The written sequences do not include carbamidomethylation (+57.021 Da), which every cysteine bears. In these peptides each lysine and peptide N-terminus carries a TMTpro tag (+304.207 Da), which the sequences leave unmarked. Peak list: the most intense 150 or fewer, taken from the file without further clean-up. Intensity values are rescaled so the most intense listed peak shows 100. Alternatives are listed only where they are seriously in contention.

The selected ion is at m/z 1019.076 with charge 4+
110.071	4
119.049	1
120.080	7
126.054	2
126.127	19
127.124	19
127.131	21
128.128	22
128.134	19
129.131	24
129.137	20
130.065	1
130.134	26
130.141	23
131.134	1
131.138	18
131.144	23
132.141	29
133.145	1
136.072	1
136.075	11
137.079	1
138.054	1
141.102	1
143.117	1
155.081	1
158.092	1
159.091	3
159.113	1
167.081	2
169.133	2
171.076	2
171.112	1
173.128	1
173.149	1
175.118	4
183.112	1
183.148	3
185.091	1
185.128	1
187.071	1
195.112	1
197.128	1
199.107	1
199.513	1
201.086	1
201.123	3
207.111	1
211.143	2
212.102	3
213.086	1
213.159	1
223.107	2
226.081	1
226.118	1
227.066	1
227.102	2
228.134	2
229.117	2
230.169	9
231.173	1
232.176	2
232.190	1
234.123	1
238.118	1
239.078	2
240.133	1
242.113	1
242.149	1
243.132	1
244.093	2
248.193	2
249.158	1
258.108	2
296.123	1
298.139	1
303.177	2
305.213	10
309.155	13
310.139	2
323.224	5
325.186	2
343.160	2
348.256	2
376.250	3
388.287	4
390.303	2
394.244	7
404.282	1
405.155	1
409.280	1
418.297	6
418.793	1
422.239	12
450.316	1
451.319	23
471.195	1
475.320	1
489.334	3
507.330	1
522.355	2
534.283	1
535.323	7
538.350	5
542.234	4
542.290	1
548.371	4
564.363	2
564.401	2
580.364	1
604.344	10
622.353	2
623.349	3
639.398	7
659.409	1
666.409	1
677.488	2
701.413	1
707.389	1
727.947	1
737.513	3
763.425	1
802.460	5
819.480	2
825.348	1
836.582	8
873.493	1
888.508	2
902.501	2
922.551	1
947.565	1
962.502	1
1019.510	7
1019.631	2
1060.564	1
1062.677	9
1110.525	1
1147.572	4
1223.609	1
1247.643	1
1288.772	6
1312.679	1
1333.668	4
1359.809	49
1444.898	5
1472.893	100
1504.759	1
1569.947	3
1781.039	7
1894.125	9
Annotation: reporter = 126.13, reporter = 127.12, reporter = 127.13, reporter = 128.13, reporter = 128.13, reporter = 129.13, reporter = 129.14, reporter = 130.13, reporter = 130.14, reporter = 131.13, reporter = 131.14, reporter = 131.14, reporter = 132.14, reporter = 133.15, Y immonium = 136.08, Y immonium iso1 = 137.08, internal GI-CO = 143.12, internal VP-CO = 169.13, internal GI = 171.11, internal LS-CO = 173.13, internal LS-H2O = 183.11, internal IP-CO = 183.15, internal AI = 185.13, internal PP = 195.11, internal VP = 197.13, internal PE-CO = 199.11, internal EA = 201.09, internal LS = 201.12, internal IP = 211.14, internal PN = 212.10, internal LV = 213.16, internal PE = 227.10, internal NI = 228.13, internal PEA = 298.14, cleaved tag = 305.21, internal PPN = 309.16, internal PNI = 325.19, b2^2 = 418.79, internal IPPN = 422.24, y1 = 451.32, internal PPNIL = 535.32, y2 = 538.35, b5^2 = 580.36, internal PPNILS = 622.35, y3 = 639.40, b8-H2O^2 = 727.95, b1 = 737.51, y4 = 802.46, b2 = 836.58, y5 = 873.49, b12^2 = 947.57, b4 = 1062.68, y7 = 1147.57, b6 = 1288.77, y9 = 1333.67, b7 = 1359.81, a8 = 1444.90, b8 = 1472.89, b9 = 1569.95, b11 = 1781.04, b12 = 1894.13
Top hit: KVPEPEAIPPNILSYLVTGISVNCAYTSK - near certain, 99%
Mods: only the fixed ones
Calculated mass: 4072.2740 Da
Cleavages seen: 17 of 28
From protein: Plasma membrane calcium-transporting ATPase 1 (Atp2b1, G5E829)
Organism: Mus musculus
Order not shown by the fragments: P3-E4, P10-N11, L13-I20, S21-V22, N23-C24

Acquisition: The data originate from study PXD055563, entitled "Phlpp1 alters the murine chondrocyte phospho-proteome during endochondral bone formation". Organism(s): Mus musculus. Sample details: material: chondrocytes; extract: total protein (unenriched); fraction: 12. The digestion used trypsin. MS instrument: Orbitrap Fusion Lumos.